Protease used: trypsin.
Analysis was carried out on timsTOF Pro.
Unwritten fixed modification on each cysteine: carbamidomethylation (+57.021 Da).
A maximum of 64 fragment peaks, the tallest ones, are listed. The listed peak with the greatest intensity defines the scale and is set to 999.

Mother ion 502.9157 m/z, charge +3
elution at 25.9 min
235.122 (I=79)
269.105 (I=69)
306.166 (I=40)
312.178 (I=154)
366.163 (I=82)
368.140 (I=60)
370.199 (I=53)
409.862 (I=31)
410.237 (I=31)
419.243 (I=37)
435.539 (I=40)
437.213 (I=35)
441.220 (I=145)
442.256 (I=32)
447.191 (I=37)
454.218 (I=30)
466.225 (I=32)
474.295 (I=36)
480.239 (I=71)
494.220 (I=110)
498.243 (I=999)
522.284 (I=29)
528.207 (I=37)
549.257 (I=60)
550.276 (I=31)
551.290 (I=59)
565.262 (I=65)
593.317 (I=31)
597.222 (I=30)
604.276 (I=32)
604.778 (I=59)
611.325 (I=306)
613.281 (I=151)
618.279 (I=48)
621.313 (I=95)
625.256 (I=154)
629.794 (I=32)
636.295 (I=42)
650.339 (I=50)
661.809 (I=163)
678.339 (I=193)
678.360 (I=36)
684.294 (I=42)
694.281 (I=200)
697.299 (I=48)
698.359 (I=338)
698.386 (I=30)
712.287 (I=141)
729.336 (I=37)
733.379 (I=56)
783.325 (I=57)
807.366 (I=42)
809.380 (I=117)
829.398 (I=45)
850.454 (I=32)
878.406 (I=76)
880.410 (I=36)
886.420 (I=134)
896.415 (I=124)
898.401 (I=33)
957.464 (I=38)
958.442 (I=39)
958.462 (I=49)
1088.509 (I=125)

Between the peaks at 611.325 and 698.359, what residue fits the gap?
The gap equals 87.034 and corresponds to serine (S), which has a residue mass of 87.032.

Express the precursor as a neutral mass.
1505.725 Da = 3 × (m/z − 1.00728).

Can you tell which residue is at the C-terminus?
Residue: arginine (R).

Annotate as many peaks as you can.
269.105: internal-HM
306.166: y5++
312.178: y2+
419.243: b4+
437.213: internal-IGEH
441.220: y3+
494.220: internal-PHMAG
498.243: y4+
522.284: a5+
550.276: b5+
593.317: y5-H2O+
604.276: y11-H2O++
611.325: y5+
613.281: y11++
621.313: b6+
625.256: internal-PHMAGM
661.809: y12++
678.339: b7+
698.359: y6+
809.380: b8+
829.398: y7+
878.406: b9-H2O+
886.420: y8+
896.415: b9+
957.464: y9+
1088.509: y10+

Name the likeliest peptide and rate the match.
LAPHMAGMSIGEHR
Estimated probability: 99%
Could also be: none in contention

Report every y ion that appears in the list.
y2, y3, y4, y5, y6, y7, y8, y9, y10, y11 and y12.